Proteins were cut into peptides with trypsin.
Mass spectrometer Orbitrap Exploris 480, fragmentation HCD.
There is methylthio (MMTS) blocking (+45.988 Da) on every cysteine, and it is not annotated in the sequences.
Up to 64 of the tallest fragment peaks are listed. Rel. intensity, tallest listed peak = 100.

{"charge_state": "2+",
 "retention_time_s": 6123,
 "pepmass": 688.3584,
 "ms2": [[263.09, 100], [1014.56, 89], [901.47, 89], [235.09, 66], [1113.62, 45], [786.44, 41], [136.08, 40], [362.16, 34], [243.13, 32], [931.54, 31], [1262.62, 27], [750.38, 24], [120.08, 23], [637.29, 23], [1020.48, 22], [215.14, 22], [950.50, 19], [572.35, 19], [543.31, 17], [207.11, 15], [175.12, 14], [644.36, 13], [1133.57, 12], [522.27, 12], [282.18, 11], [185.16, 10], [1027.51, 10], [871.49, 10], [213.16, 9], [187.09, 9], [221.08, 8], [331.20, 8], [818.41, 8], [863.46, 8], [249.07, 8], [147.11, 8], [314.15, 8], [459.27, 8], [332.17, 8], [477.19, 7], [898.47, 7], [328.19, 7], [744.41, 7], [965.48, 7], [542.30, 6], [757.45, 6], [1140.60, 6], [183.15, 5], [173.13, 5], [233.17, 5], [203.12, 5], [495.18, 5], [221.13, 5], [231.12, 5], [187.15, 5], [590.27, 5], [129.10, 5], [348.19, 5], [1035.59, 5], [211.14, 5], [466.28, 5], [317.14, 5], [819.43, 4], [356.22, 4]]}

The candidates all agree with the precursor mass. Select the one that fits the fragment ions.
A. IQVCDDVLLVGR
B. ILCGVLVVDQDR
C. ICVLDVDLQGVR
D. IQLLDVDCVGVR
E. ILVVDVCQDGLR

C - ICVLDVDLQGVR.

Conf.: near certain, 99%
Peaks accounted for:
- y1, 175.12
- VL-CO internal, 185.16
- VL internal, 213.16
- CV-CO internal, 221.08
- a2, 235.09
- CV internal, 249.07
- b2, 263.09
- VLD internal, 328.19
- b3, 362.16
- y4, 459.27
- CVLD internal, 477.19
- y5, 572.35
- b5, 590.27
- y7, 786.44
- y8, 901.47
- y9, 1014.56
- y10, 1113.62
- y11, 1262.62